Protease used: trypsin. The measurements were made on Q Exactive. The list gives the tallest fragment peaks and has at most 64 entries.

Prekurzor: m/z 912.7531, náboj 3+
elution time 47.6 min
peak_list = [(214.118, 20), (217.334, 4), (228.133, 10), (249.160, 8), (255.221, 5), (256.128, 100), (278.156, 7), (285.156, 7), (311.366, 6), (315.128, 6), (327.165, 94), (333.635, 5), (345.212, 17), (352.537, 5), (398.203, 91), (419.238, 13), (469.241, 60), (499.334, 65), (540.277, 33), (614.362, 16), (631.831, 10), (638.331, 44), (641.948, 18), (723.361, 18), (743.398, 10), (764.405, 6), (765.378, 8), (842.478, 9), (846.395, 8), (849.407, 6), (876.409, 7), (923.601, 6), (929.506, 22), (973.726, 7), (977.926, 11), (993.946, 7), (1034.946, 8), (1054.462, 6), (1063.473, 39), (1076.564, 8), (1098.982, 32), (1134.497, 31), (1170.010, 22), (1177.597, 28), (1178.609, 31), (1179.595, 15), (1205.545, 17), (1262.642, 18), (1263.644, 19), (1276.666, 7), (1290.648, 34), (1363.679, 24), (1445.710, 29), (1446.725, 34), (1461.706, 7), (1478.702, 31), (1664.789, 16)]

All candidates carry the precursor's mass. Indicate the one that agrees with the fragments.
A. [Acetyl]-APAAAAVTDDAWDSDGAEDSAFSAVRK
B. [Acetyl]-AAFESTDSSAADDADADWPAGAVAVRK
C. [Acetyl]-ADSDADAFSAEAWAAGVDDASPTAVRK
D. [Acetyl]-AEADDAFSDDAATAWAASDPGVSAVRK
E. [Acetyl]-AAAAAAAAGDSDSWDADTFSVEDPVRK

[Acetyl]-AAAAAAAAGDSDSWDADTFSVEDPVRK, option E. The b and y ion matches total 0 for A, 0 for B, 0 for C, 0 for D and 21 for E.

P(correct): 99%
Matched peaks:
- 214.12: int(AAA)
- 228.13: a3
- 256.13: b3
- 285.16: int(AAAA)
- 315.13: int(AAGD)
- 327.17: b4
- 398.20: b5
- 469.24: b6
- 499.33: y4
- 540.28: b7
- 614.36: y5
- 743.40: y6
- 842.48: y7
- 876.41: y15++
- 929.51: y8
- 1034.95: y18++
- 1054.46: b13-H2O
- 1063.47: y19++
- 1076.56: y9
- 1098.98: y20++
- 1134.50: y21++
- 1170.01: y22++
- 1205.55: y23++
- 1363.68: y12
- 1461.71: y13-NH3
- 1478.70: y13
- 1664.79: y14